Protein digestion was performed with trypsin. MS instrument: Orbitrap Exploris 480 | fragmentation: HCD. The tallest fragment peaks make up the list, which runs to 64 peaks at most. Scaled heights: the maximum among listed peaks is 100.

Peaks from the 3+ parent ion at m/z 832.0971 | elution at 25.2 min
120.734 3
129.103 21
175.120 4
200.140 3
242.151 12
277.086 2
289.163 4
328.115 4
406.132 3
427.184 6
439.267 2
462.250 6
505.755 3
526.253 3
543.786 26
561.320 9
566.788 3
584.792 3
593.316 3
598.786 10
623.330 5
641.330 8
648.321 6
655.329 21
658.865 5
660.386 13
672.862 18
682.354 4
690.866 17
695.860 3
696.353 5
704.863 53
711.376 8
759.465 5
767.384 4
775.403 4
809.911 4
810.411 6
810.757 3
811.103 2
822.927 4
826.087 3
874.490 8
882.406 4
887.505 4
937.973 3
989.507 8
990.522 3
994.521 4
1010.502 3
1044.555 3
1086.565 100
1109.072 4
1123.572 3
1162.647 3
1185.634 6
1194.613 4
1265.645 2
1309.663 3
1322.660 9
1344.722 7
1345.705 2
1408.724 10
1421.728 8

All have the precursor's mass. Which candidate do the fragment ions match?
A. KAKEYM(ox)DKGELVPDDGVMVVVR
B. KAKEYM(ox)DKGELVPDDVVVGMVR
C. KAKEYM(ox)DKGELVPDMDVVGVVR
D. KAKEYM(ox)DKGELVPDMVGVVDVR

Final answer: B, KAKEYM(ox)DKGELVPDDVVVGMVR.

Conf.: almost certain, 99%
Identified fragments: 175.12 y1+, 200.14 b2+, 328.12 PDD internal, 427.18 VPDD internal, 439.27 b4-H2O+, 462.25 y4+, 505.76 b8++, 526.25 PDDVV internal, 543.79 y10++, 561.32 y5+, 593.32 y11++, 598.79 b10++, 655.33 b11++, 660.39 y6+, 695.86 b12-H2O++, 696.35 b12-NH3++, 704.86 b12++, 759.47 y7+, 767.38 b6+, 826.09 precursor-H2O+++, 874.49 y8+, 882.41 b7+, 937.97 y17++, 989.51 y9+, 1010.50 b8+, 1086.57 y10+, 1185.63 y11+, 1309.66 b11+, 1344.72 b12-CH4SO+, 1408.72 b12+